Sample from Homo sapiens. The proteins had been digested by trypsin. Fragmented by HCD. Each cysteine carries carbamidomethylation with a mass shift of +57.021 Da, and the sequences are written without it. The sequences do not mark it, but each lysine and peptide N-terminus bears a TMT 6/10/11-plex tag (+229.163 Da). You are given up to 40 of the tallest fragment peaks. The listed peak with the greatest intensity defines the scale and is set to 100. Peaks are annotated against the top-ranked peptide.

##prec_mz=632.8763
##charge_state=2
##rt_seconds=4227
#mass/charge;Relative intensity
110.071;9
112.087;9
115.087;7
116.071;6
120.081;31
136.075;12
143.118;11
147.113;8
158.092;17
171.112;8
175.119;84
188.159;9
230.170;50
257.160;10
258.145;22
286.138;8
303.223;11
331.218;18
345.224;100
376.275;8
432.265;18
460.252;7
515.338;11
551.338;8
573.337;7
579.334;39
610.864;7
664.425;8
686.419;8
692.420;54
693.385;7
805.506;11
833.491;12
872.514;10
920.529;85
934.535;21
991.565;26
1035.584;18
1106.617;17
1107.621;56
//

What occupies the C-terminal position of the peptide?
It is arginine (R).

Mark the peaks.
imm R-NH3	112.087
imm F	120.081
internal AV-CO	143.118
y1-NH3	158.092
internal AV	171.112
y1	175.119
whole tag	230.170
y2-NH3	257.160
internal DAV	286.138
a1	303.223
b1	331.218
y3	345.224
b2	432.265
y4	460.252
a3	551.338
y5	573.337
b3	579.334
a4	664.425
y6	686.419
b4	692.420
b5	805.506
y7	833.491
b6	920.529
y8	934.535
b7	991.565

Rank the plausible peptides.
TTFLLDAVR
Estimated confidence: 0.99

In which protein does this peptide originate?
Ran-binding protein 6 (RANBP6, O60518), residues 50 to 58.

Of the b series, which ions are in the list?
b1, b2, b3, b4, b5, b6 and b7.

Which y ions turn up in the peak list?
y1, y3, y4, y5, y6, y7 and y8.